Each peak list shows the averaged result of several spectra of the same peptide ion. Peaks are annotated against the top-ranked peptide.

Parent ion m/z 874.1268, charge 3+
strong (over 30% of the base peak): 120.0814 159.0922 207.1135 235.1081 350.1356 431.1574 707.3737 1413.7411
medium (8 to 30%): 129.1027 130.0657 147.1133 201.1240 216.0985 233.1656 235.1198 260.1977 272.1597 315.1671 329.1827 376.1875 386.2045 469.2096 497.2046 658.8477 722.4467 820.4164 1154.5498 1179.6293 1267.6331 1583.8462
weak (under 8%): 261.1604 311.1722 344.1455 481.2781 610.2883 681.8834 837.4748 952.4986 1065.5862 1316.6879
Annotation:
147.1133 → y(1)
260.1977 → y(2)
722.4467 → y(6)
837.4748 → y(7)
952.4986 → y(8)
1065.5862 → y(9)
1179.6293 → y(10)
1316.6879 → y(11)
658.8477 → y(11)(2+)
1413.7411 → y(12)
707.3737 → y(12)(2+)
1583.8462 → y(14)
235.1081 → b(2)
350.1356 → b(3)
497.2046 → b(4)
610.2883 → b(5)
129.1027 → y(1)-18
207.1135 → a(2)
469.2096 → a(4)
201.1240 → int TV
216.0985 → int NT
233.1656 → int FI-28
235.1198 → int PH
261.1604 → int FI
272.1597 → int TVA
311.1722 → int LNT-18
315.1671 → int NTV
329.1827 → int LNT
344.1455 → int LDD
376.1875 → int DFI
386.2045 → int NTVA
120.0814 → F immonium
Peptide call: SFDFILNTVAVPHNLDDFTTLLK
Assignment confidence: 99%
Monoisotopic mass: 2619.3585 Da
Share of listed intensity explained: 83%
Backbone bonds with an ion: 14 of 22

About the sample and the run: This one is from Escherichia coli. Spectra were acquired by HCD fragmentation.